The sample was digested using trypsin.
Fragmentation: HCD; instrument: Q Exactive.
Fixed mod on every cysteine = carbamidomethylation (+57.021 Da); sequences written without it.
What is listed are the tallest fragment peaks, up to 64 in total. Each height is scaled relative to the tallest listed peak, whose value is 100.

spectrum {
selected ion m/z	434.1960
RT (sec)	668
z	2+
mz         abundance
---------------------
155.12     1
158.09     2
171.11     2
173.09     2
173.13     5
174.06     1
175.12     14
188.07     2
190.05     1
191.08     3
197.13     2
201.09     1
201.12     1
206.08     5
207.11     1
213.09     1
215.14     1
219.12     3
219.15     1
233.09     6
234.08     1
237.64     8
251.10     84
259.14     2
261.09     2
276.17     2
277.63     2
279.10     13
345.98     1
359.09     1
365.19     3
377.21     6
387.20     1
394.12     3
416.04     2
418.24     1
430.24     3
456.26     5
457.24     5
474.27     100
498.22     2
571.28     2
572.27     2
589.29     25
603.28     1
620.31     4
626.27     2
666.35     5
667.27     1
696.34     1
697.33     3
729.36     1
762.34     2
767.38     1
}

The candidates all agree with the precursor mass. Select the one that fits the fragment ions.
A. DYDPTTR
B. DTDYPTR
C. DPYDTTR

Pick A, DYDPTTR. Number of matched b and y ions: 8 for A, 2 for B and 4 for C.

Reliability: 0.99
Fragment annotation:
| m/z | ion |
|---|---|
| 158.09 | y1-NH3 |
| 175.12 | y1 |
| 213.09 | DP internal |
| 237.64 | y4++ |
| 251.10 | a2 |
| 259.14 | y2-NH3 |
| 261.09 | b2-H2O |
| 276.17 | y2 |
| 279.10 | b2 |
| 377.21 | y3 |
| 394.12 | b3 |
| 456.26 | y4-H2O |
| 457.24 | y4-NH3 |
| 474.27 | y4 |
| 571.28 | y5-H2O |
| 572.27 | y5-NH3 |
| 589.29 | y5 |